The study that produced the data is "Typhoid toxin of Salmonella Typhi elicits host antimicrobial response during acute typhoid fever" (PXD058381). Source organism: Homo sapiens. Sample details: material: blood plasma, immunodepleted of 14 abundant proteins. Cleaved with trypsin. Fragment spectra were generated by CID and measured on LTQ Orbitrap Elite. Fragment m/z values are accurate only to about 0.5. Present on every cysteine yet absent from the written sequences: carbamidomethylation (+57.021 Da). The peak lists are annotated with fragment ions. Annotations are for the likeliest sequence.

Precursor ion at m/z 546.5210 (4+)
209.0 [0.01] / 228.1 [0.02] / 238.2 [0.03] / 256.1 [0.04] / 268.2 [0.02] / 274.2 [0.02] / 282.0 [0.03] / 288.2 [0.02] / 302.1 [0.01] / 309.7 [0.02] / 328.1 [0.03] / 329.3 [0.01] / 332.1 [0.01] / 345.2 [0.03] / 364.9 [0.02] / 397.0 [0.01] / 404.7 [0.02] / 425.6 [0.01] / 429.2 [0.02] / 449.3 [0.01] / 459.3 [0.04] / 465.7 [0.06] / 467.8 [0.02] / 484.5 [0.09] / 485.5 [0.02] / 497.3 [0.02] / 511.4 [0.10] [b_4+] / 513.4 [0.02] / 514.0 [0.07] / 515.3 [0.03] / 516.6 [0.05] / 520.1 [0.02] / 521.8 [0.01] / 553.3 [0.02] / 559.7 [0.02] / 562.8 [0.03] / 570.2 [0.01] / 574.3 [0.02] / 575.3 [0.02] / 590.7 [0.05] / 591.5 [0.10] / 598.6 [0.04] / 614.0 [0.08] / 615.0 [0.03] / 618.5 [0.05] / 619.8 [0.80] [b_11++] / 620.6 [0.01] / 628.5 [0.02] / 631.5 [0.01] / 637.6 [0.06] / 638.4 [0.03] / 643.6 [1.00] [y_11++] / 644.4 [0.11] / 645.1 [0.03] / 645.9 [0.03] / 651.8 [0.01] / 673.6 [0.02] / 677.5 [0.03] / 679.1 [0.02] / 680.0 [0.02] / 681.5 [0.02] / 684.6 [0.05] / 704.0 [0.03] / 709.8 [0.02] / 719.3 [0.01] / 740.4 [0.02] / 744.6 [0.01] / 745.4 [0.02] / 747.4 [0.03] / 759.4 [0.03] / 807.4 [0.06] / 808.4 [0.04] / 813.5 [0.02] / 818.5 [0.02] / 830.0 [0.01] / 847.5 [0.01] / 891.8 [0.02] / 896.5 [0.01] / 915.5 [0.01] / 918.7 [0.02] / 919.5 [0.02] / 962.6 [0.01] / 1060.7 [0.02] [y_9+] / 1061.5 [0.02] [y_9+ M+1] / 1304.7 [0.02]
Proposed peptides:
1. FDTFSSLVPEDSPHVGHRR 60%